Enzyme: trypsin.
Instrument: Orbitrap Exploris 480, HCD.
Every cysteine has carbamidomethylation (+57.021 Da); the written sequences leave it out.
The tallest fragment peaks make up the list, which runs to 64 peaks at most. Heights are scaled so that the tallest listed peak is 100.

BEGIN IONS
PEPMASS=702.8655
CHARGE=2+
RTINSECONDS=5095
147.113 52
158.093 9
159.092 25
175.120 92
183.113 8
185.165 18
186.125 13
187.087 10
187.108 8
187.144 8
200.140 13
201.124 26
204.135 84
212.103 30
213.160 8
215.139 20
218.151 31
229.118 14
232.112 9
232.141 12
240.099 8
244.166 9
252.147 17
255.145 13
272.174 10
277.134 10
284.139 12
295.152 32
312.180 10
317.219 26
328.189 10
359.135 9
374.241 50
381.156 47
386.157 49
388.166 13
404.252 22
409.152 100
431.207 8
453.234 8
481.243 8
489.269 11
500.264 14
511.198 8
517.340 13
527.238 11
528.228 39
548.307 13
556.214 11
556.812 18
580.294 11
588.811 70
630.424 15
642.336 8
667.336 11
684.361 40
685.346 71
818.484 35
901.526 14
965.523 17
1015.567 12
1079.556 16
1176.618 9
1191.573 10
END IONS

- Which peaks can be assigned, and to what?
  588.811 y11(2+) | 147.113 y1 | 818.484 y8 | 218.151 y2 | 317.219 y3 | 201.124 a2 | 404.252 y4 | 556.812 y11-CH4SO(2+) | 965.523 y9 | 1079.556 y10 | 630.424 y6 | 901.526 y9-CH4SO | 229.118 b2 | 200.140 y2-H2O | 517.340 y5 | 1015.567 y10-CH4SO | 580.294 y11-NH3(2+) | 1176.618 y11

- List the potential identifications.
  IDPNM[+15.9949]GMLLSVAK
Estimated probability: 98%
Other possibilities: none in contention

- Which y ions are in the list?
  y1, y2, y3, y4, y5, y6, y8, y9, y10 and y11.

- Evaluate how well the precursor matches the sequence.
  Taking 702.8649 as the calculated m/z, the error equals +0.8 ppm.